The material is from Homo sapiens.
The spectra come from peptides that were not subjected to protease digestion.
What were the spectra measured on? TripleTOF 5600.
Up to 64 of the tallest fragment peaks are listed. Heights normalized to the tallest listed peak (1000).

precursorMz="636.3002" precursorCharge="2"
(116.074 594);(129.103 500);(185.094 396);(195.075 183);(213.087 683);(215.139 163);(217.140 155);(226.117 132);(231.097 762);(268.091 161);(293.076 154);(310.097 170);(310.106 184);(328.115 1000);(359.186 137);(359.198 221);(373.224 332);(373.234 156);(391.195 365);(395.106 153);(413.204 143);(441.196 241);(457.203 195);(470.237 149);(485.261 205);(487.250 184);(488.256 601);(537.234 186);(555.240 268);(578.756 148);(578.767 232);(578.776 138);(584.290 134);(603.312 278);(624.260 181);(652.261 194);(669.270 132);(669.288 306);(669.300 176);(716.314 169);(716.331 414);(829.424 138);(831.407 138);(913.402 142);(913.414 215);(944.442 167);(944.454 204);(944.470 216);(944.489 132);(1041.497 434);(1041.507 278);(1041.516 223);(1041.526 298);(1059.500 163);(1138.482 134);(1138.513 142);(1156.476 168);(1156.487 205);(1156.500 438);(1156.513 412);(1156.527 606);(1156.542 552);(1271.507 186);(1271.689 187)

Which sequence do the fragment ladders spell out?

Precursor m/z = 636.3002, charge = 2+, neutral mass = 1270.586 Da.

With water plus a proton (19.018) as the starting point, the y ladder from the C-terminus reads:
y2 231.097: +212.079 = a gap, perhaps D + P
y3 359.198: +128.101 = K
y5 603.312: +244.114 = a gap, perhaps F + P, or L/I + M
y7 831.407: +228.095 = a gap, perhaps D + L/I, or E + V, or M + P, or N + N
y8 944.489: +113.082 = L/I
y9 1059.500: +115.011 = D
y10 1156.542: +97.042 = P
Remainder from the last y ion to MH+: 115.05 = D

b ladder, starting at 1.007 for a proton, read from the N-terminus:
b2 213.087: +212.080 = a gap, perhaps D + P
b3 328.115: +115.028 = D
b4 441.196: +113.081 = L/I
b5 555.240: +114.044 = N
b6 669.288: +114.048 = N
b8 913.402: +244.114 = a gap, perhaps F + P, or L/I + M
b9 1041.497: +128.095 = K
b10 1156.527: +115.030 = D
Gap from the last b ion to MH+ - H2O: 97.06 = P

That gives DPDLNN[244.114 Da]KDP; these steps do not settle the rest. I and L are not distinguished.

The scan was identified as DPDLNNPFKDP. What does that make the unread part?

The gap of 244.114 is PF, calculated 244.121.
Calculated mass 1270.583 Da; observed 1270.586 Da.

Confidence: 0.99
Identified fragments:
328.115	b3
231.097	y2
213.087	b2
1156.527	b10
488.256	y4-H2O
1156.542	y10
1041.497	b9
185.094	a2
391.195	int(FKD)
373.224	int(PFK)
669.288	b6
603.312	y5
555.240	b5
441.196	b4
578.767	b10++
359.198	y3
457.203	int(DLNN)
652.261	b6-NH3
537.234	b5-H2O
310.106	b3-H2O
195.075	b2-H2O
1059.500	y9
413.204	a4
1138.513	b10-H2O
913.402	b8
831.407	y7
578.776	y10++
359.186	y6++
944.489	y8